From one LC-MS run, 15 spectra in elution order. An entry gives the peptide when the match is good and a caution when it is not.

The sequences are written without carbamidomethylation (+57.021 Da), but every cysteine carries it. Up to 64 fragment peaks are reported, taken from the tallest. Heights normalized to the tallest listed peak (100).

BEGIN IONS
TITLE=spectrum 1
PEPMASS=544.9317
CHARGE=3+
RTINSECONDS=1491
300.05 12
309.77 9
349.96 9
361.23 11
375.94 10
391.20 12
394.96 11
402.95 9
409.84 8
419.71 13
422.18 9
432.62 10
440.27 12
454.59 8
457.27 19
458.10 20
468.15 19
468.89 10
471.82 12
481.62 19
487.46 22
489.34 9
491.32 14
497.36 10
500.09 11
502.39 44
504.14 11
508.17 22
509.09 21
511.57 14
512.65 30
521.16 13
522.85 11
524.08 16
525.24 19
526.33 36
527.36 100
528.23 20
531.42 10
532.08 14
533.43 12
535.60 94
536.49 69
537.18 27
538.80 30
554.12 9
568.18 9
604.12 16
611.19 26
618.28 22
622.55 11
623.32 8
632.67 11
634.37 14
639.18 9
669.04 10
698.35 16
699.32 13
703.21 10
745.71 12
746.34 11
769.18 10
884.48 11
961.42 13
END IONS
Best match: HKGPVVMDASGYSER
Estimated probability: 0.90
Chemical formula: C69H109N21O23S
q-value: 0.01
Order not shown by the fragments: H1-V6, M7-D8, S13-R15
Fragment assignments: y3 (391.20) | y4 (554.12) | y5 (611.19) | y6 (698.35) | y7 (769.18) | y9²⁺ (508.17) | b6 (618.28) | b6²⁺ (309.77) | b8²⁺ (432.62) | b9²⁺ (468.15) | prec-H2O³⁺ (538.80)

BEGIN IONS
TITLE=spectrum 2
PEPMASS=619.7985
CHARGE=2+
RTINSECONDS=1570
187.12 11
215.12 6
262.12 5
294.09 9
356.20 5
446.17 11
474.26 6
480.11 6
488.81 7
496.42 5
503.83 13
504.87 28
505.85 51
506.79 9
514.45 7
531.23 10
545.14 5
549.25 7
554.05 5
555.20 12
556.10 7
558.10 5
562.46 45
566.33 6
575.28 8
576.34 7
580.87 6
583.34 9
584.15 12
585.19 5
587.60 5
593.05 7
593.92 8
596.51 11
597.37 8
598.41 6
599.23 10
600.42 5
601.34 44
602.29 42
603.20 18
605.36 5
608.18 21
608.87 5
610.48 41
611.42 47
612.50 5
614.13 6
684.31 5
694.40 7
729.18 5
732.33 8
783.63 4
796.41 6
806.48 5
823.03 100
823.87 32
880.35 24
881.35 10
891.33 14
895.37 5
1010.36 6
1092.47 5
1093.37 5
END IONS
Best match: DDKGEGYLVDK
Estimated probability: 0.85
Close rivals: DDKADGYLVDK (prob. 0.10)
The evidence is split between these peptides.
Chemical formula: C53H83N13O21
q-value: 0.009
Order not shown by the fragments: G6-Y7, L8-V9
Fragment assignments under the best match: y2 (262.12) | y4 (474.26) | y6 (694.40) | y7 (823.03) | y8 (880.35) | y9²⁺ (504.87) | y10²⁺ (562.46) | b5 (545.14) | b10 (1092.47) | y7-NH3 (806.48) | b6-H2O (584.15) | prec-H2O²⁺ (610.48) | y7+i (823.87) | y8+i (881.35)

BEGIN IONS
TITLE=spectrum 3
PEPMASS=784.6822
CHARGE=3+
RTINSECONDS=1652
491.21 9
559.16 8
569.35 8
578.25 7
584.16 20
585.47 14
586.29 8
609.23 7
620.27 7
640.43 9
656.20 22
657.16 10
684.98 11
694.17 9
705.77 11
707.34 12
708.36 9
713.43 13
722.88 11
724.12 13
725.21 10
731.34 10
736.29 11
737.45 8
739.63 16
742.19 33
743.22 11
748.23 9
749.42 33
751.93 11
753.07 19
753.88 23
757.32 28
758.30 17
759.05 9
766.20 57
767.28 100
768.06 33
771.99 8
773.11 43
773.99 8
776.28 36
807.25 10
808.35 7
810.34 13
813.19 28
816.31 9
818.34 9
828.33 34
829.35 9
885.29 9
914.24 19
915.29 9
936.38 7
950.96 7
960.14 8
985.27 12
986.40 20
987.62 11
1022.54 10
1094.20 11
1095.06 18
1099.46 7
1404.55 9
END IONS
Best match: unassigned

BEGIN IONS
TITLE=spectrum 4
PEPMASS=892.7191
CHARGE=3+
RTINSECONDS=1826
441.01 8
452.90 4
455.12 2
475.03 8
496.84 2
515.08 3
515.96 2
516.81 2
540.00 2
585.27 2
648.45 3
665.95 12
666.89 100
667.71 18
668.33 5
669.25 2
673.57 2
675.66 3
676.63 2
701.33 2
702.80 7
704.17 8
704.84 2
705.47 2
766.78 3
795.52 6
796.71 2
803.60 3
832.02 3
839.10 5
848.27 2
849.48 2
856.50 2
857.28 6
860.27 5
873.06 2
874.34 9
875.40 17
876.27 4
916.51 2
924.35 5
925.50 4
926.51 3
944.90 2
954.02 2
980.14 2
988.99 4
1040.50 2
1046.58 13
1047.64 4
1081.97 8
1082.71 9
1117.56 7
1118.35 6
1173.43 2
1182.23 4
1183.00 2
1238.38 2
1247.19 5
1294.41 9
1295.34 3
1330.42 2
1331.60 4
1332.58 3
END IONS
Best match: LAEEAADEEEGDDGNAEKDEAQAAAK
Estimated probability: 0.90
Chemical formula: C106H166N30O51
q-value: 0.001
Order not shown by the fragments: L1-E3, D12-K26
Fragment assignments: y15²⁺ (766.78) | y16²⁺ (795.52) | y18²⁺ (924.35) | y19²⁺ (988.99) | y20²⁺ (1046.58) | y21²⁺ (1081.97) | y22²⁺ (1117.56) | y23²⁺ (1182.23) | b6 (585.27)

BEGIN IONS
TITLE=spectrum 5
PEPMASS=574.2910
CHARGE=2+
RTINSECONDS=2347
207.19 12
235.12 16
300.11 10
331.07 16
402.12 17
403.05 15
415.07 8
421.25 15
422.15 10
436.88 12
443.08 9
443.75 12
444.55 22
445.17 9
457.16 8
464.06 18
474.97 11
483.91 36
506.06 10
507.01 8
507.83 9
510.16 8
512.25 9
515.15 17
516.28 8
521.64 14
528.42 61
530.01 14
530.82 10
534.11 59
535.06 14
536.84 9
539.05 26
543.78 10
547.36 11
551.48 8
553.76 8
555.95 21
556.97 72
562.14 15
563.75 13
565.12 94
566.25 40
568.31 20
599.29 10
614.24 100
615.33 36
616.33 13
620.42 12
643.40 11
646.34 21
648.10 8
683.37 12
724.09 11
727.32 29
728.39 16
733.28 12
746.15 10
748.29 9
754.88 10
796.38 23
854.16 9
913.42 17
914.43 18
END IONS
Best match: AYGELPDNIR
Estimated probability: 0.75
Fragment assignments: y3 (402.12) | y5 (614.24) | y6 (727.32) | y8 (913.42) | y8²⁺ (457.16) | b2 (235.12) | b5 (534.11) | prec-H2O²⁺ (565.12) | b5+i (535.06) | y5+i (615.33) | y6+i (728.39)

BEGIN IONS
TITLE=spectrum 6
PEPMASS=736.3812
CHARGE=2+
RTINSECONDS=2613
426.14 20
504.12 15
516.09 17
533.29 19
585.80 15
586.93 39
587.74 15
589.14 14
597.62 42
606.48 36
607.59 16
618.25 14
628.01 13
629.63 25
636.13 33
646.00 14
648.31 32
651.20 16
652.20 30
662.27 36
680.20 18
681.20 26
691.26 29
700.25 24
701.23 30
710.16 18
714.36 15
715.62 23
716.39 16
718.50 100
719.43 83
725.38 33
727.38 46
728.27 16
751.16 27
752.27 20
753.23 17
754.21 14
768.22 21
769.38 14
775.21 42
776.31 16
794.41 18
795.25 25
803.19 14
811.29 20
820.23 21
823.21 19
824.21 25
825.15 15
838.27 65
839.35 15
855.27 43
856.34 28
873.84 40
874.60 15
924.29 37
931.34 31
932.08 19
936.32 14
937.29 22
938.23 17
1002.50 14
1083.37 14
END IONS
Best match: LFQDISNLDHAAK
Estimated probability: 0.80
Fragment assignments: y4 (426.14) | y7 (768.22) | y8 (855.27) | y10 (1083.37) | y11²⁺ (606.48) | b4 (504.12) | b8 (931.34) | prec-H2O²⁺ (727.38) | y7+i (769.38) | y8+i (856.34)

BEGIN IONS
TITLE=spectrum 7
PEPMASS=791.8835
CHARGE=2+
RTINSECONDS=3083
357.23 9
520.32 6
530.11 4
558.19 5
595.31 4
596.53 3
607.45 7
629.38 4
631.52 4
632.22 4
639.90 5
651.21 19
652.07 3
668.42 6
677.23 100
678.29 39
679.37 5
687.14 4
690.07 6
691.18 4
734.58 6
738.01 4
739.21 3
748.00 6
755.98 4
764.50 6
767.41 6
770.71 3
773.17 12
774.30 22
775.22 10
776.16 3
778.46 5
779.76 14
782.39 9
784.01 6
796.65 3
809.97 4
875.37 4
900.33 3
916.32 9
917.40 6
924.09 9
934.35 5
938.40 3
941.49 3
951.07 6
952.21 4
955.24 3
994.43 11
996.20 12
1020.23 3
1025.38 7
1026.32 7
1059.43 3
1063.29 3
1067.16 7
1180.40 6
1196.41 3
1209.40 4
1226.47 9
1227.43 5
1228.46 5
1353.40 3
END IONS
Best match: GGLCGIAM(ox)EASYPIK
Estimated probability: 0.85
Chemical formula: C68H111N17O22S2
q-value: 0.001
Order not shown by the fragments: G1-I6, M8-A10, P13-K15
Fragment assignments: y3 (357.23) | y4 (520.32) | y5 (607.45) | y9 (1025.38) | b6 (558.19) | b7 (629.38) | b11 (1063.29) | b12 (1226.47) | b12+i (1227.43)

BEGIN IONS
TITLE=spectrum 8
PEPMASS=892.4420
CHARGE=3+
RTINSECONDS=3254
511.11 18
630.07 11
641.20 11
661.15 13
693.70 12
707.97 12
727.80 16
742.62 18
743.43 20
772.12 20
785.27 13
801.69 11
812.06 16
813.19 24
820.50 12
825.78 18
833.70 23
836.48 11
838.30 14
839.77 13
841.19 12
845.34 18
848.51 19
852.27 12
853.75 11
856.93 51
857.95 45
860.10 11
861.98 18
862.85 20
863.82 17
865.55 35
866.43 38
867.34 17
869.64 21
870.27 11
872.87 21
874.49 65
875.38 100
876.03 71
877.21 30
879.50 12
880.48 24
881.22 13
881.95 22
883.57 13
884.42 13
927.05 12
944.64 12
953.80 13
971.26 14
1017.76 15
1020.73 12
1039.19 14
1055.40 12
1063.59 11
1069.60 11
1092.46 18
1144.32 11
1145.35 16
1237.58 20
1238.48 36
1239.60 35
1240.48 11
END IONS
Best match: unassigned

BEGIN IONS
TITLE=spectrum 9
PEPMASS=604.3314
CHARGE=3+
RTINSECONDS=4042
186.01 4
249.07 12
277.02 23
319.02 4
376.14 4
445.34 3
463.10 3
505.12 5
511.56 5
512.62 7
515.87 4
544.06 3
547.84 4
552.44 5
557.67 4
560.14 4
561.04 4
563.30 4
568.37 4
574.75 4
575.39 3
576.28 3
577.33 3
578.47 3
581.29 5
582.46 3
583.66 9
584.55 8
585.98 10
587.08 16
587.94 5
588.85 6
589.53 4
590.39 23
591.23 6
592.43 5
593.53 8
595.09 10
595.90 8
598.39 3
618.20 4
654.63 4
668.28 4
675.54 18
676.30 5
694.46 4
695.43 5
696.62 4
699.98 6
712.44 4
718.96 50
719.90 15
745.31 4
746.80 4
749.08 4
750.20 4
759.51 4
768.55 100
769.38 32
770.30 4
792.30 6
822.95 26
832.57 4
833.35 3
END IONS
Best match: unidentified

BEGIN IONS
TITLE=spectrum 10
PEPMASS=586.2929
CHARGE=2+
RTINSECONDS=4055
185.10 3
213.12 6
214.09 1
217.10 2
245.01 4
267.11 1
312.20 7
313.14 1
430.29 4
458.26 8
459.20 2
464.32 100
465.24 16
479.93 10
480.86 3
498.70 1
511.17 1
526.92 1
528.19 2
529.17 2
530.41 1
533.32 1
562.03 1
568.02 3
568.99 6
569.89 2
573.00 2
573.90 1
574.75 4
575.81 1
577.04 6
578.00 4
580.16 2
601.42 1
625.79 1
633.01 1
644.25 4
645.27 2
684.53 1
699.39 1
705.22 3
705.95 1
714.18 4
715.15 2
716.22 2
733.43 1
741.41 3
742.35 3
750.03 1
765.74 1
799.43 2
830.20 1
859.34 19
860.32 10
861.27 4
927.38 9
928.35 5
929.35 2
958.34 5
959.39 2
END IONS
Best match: DEPWWPTLK
Estimated probability: 0.75
Fragment assignments: y4 (458.26) | y5 (644.25) | y7 (927.38) | y7²⁺ (464.32) | b2 (245.01) | b4 (528.19) | b5 (714.18) | y4+i (459.20) | b5+i (715.15) | y7+i (928.35)

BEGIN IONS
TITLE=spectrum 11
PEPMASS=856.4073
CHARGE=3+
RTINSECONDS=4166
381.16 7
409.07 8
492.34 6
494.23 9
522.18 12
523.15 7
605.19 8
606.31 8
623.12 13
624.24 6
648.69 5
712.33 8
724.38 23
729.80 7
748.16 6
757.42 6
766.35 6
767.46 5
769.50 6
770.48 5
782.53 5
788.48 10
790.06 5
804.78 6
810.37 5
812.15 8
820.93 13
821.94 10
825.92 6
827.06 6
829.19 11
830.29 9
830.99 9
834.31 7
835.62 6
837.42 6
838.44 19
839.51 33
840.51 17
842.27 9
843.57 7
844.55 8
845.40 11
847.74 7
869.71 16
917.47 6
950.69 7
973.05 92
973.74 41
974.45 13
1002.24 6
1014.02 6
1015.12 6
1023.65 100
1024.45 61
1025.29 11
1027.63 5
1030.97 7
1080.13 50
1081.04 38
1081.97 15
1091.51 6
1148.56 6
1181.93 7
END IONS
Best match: GFGFITPDDEGSEDLFVHQTSIR
Estimated probability: 0.90
Chemical formula: C114H167N29O39
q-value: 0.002
Order not shown by the fragments: G1-F2, G3-F4, P7-R23
Fragment assignments: y17²⁺ (973.05) | y18²⁺ (1023.65) | y19²⁺ (1080.13) | y21²⁺ (1181.93) | y21³⁺ (788.48) | b4 (409.07) | b5 (522.18) | b6 (623.12) | y6-NH3 (724.38) | b6-H2O (605.19) | y8²⁺ or a5 (494.23) | b6+i (624.24)

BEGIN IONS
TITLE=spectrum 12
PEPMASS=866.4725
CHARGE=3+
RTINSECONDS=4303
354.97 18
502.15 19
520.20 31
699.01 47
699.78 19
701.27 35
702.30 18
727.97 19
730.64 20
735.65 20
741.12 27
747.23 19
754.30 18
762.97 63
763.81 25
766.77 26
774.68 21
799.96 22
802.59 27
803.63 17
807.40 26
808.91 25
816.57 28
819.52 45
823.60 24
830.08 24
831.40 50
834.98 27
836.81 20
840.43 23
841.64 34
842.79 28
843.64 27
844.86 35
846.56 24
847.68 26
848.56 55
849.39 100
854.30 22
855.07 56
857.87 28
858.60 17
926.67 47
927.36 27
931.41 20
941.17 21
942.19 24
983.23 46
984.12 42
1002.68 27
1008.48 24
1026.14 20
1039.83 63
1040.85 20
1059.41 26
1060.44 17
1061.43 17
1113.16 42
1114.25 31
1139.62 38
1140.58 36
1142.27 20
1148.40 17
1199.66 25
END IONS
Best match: EATAFLLDVLKPNLPEHGYLQTK
Estimated probability: 0.98
Chemical formula: C120H189N29O35
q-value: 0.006
Order not shown by the fragments: E1-A2, T3-A4, D8-V9, P12-E16, H17-K23
Fragment assignments: y7 (846.56) | y12²⁺ (699.01) | y13²⁺ (762.97) | y14²⁺ (819.52) | y16²⁺ (926.67) | y17²⁺ (983.23) | y18²⁺ (1039.83) | y19²⁺ (1113.16) | y21³⁺ (799.96) | b5 (520.20) | b5-H2O (502.15)

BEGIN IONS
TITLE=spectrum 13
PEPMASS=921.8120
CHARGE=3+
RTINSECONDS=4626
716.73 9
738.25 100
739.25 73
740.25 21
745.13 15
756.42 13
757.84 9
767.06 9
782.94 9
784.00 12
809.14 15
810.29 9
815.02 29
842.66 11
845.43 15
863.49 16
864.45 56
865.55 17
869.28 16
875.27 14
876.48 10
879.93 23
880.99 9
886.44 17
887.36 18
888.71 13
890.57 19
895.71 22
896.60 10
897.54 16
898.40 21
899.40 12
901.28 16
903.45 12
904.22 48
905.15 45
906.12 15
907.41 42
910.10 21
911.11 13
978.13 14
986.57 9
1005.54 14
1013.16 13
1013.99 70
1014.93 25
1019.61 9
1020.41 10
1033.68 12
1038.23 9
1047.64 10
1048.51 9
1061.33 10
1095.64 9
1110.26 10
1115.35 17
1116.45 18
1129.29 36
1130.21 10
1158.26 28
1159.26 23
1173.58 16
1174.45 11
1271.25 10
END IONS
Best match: FAPDQSVEQLGVSGVLVLDAPPDGPAGK
Estimated probability: 0.55
Fragment assignments: y8 (738.25) | b15²⁺ (757.84) | b17²⁺ (864.45) | b19²⁺ (978.13) | b20²⁺ (1013.99)

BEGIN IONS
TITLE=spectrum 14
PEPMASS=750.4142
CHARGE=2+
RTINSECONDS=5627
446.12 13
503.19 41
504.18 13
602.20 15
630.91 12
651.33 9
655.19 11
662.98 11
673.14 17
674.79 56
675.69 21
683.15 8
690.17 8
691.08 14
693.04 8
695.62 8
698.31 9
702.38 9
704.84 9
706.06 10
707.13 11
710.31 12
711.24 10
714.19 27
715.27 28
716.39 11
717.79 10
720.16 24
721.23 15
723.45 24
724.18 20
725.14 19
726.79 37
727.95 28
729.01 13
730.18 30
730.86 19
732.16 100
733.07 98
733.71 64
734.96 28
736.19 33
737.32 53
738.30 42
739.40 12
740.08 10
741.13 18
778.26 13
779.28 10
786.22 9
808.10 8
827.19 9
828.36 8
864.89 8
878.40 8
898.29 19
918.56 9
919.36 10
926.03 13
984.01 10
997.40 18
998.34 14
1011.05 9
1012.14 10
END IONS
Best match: (pyro)-QVFQEVLAVGSALR
Estimated probability: 0.30
Fragment assignments: y4 (446.12) | y5 (503.19) | y6 (602.20) | b6 (714.19) | b8 (898.29) | b9 (997.40) | y5+i (504.18) | b9+i (998.34)

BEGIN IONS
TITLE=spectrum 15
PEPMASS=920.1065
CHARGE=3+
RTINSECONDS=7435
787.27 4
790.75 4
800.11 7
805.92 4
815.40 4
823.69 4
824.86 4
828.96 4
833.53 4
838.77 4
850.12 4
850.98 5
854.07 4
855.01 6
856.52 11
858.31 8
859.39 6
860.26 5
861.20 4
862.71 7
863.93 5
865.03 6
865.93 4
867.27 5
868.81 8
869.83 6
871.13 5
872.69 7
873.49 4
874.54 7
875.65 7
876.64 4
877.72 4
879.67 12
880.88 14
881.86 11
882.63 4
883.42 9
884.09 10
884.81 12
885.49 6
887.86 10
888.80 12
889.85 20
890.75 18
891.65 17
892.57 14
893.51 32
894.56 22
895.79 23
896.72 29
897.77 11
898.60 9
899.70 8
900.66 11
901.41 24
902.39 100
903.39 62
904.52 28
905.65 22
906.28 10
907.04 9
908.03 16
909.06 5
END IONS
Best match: unassigned

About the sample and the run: Digest: trypsin. Fragmented using CID. The fragment scans are low resolution (about ±0.5 m/z).